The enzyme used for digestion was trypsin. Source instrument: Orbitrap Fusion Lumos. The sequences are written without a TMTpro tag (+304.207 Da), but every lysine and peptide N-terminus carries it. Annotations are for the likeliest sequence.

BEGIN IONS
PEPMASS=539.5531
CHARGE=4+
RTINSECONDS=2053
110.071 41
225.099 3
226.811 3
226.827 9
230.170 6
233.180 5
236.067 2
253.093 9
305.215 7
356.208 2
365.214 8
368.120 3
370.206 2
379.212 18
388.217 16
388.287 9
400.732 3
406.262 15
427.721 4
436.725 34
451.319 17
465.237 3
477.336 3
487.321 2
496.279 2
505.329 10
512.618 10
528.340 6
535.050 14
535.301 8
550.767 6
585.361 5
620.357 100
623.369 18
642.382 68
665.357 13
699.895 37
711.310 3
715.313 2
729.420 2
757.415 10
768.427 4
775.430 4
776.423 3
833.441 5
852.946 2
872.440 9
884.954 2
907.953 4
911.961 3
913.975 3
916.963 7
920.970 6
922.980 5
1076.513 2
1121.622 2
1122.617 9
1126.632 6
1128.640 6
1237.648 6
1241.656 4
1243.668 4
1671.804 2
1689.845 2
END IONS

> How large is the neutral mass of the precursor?
2154.183 Da = 4 × (m/z − 1.00728).

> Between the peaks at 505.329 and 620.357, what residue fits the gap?
Taking the difference yields 115.028, in agreement with aspartate (D), residue mass 115.027.

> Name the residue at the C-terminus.
Lysine, i.e. K.

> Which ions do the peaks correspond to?
110.07 (imm(H)) | 225.10 (int(DH-CO)) | 253.09 (int(DH)) | 305.22 (intact tag) | 368.12 (int(DHN[Deamidated])) | 370.21 (b4-H2O 2+) | 379.21 (b4 2+) | 406.26 (b1) | 427.72 (b5-H2O 2+) | 436.73 (b5 2+) | 451.32 (y1) | 465.24 (b6 2+) | 477.34 (a2) | 487.32 (b2-H2O) | 505.33 (b2) | 512.62 (y9 3+) | 528.34 (y4 2+) | 535.05 (p-H2O 4+) | 535.30 (p-NH3 4+) | 550.77 (b8 2+) | 585.36 (y5 2+) | 620.36 (b3) | 623.37 (y3) | 642.38 (y7 2+) | 699.90 (y8 2+) | 729.42 (a4) | 757.42 (b4) | 768.43 (y9 2+) | 852.95 (b11 2+) | 872.44 (b5)

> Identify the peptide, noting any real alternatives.
TVDHN[Deamidated]GGNKGDK
Certainty: firm, 99%

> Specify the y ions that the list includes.
y1, y3, y4, y5, y7, y8 and y9.